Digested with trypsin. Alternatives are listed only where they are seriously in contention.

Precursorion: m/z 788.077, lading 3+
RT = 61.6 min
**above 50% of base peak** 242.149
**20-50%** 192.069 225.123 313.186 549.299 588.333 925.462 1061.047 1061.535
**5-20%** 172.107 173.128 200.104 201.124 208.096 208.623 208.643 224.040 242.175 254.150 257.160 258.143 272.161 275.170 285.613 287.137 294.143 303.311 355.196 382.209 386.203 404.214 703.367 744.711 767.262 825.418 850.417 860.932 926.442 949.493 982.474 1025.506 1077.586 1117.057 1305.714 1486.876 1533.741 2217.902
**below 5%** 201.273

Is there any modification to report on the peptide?
Negative.

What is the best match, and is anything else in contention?
LQASIEASQELDKVFDAIEQK [firm]

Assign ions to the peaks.
275.170 is y2, 404.214 is y3, 588.333 is y5, 703.367 is y6, 850.417 is y7, 949.493 is y8, 1077.586 is y9, 1305.714 is y11, 825.418 is y14++, 860.932 is y15++, 925.462 is y16++, 1025.506 is y18++, 1061.047 is y19++, 242.149 is b2, 313.186 is b3, 257.160 is y2-H2O, 258.143 is y2-NH3, 386.203 is y3-H2O, 225.123 is b2-NH3, 382.209 is b4-H2O, 172.107 is QA-CO internal, 173.128 is SI-CO internal, 200.104 is QA internal, 201.124 is SI internal, 254.150 is ASI-H2O internal, 272.161 is ASI internal

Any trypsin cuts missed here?
1: after K13.

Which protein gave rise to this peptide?
Inverted formin-2 (Inf2, Q0GNC1), residues 902 to 922.

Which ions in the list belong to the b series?
b2 and b3.

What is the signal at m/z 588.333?
That's y5 at m/z 588.333, in other words the last 5 residues (AIEQK), charge 1+.